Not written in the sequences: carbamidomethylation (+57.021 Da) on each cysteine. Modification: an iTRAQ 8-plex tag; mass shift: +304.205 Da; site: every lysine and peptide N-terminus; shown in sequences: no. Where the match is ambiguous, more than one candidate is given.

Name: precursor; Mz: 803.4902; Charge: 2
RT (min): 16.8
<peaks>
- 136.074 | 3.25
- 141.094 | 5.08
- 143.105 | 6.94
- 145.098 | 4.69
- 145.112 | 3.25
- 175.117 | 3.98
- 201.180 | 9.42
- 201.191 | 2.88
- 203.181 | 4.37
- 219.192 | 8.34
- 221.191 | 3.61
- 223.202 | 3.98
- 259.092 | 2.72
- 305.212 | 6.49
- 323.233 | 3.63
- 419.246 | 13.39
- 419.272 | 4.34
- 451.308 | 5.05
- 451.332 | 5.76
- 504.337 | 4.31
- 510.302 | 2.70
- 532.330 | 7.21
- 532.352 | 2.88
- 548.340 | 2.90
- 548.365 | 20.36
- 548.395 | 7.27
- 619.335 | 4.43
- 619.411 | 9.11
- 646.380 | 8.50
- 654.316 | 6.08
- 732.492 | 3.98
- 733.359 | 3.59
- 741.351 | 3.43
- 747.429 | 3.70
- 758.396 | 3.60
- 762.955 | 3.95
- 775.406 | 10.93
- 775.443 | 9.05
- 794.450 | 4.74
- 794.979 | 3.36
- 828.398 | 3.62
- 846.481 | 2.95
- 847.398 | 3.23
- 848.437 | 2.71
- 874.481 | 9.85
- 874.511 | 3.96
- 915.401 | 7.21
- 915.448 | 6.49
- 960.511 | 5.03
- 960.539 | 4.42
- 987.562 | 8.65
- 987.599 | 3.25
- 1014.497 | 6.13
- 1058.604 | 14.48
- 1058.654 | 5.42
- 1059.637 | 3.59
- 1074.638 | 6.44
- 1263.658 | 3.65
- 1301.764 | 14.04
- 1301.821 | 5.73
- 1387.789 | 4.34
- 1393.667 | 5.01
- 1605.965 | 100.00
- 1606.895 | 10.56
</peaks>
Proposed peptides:
1. NINEVLAPK - 0.99
PTMs: only the fixed ones
Chemical formula: C58[13C]14H124N18[15N]2O20
Error: -3.3 ppm
Matched intensity: 50%
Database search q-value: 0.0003
Neutral mass: 1604.966 Da
Order taken from the database: none
Annotated peaks: y1 = 451.308, y2 = 548.365, y3 = 619.411, y4 = 732.492, y7 = 1074.638, b1 = 419.246, b2 = 532.330, b3 = 646.380, b4 = 775.406, b5 = 874.481, b6 = 987.562, b7 = 1058.604, b4-NH3 = 758.396, a2 = 504.337, precursor-NH3++ = 794.979, precursor = 1605.965, intact tag = 305.212

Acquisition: The biological source of the sample is Arachis hypogaea. Experimental condition: run type: fraction series; material: shell; extract: high-pH reversed-phase peptide fraction; itraq channels: mixed treatment conditions. Proteolysis: trypsin. Instrument: TripleTOF 5600.